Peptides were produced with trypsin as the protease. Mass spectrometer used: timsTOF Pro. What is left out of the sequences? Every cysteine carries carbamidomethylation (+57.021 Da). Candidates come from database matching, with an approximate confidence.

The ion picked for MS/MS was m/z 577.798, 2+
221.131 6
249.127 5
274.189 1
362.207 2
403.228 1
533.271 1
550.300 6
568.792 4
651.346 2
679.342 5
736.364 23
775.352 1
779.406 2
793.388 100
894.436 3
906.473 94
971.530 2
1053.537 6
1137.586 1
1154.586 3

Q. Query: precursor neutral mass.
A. Computed: 1153.581 Da. Method: (m/z − 1.00728) × 2.

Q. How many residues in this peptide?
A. Number of residues: 10.

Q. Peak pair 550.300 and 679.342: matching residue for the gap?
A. The two peaks differ by 129.042; this matches glutamate (E), residue mass 129.043.

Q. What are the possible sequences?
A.
1. TFLGGEFEVR - 0.99

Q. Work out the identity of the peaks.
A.
221.13  a2
249.13  b2
274.19  y2
362.21  b3
403.23  y3
533.27  y4-17
550.30  y4
568.79  precursor-18^2+
679.34  y5
736.36  y6
793.39  y7
906.47  y8
1053.54  y9
1154.59  precursor